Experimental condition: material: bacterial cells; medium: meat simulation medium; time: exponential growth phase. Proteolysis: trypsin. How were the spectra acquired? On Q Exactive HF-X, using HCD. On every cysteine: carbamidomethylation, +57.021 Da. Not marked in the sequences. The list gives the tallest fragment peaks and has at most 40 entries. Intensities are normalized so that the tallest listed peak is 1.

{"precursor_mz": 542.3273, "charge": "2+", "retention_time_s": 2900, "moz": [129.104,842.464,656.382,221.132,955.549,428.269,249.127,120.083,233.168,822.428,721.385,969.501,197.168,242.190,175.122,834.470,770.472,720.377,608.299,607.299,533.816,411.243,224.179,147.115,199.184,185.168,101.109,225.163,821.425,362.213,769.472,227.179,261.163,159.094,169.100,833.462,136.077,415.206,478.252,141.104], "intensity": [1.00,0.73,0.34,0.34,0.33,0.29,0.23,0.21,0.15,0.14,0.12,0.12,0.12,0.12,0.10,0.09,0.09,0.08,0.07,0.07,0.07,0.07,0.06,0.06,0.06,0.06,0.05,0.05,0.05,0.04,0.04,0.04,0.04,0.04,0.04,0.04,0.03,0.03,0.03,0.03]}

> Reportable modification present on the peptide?
None to report.

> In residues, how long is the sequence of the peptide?
9 residues.

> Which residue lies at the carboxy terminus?
Residue: arginine (R).

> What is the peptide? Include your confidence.
KLWDLPGVR
Chance of being right: 0.99
Could also be: none

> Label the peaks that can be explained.
  842.46 y(7)+
  656.38 b(5)+
  955.55 y(8)+
  428.27 b(3)+
  242.19 b(2)+
  175.12 y(1)+
  533.82 parent-NH3++
  411.24 b(3)-NH3+
  224.18 b(2)-H2O+
  101.11 a(1)+
  225.16 b(2)-NH3+
  159.09 immonium W
  415.21 int(LWD)

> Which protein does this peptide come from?
GTP cyclohydrolase 1 type 2 homolog (BTBSAS_230030, A0A2X0Q454, Brochothrix thermosphacta), residues 160 to 168; number of other genes with the same peptide: 1.